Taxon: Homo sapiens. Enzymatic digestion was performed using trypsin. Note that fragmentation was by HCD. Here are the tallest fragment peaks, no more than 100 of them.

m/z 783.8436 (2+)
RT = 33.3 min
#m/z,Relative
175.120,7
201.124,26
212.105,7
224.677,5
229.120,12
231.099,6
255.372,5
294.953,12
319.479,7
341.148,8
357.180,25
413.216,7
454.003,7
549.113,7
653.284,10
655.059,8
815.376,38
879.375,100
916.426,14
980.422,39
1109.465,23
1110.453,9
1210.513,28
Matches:
1. VEQTETPEMM[Oxidation]EAR | toss-up
2. VEQTETPEM[Oxidation]MEAR | toss-up
Protein: DNA mismatch repair protein Msh6 (MSH6, P52701) | Residues: 483-495 | Protein's organism: Homo sapiens
Peaks accounted for, assuming the first:
175.12 → y1
201.12 → a2
229.12 → b2
231.10 → internal TE
357.18 → b3
653.28 → y5
815.38 → y7-CH4SO
879.38 → y7
916.43 → y8-CH4SO
980.42 → y8
1109.47 → y9
1210.51 → y10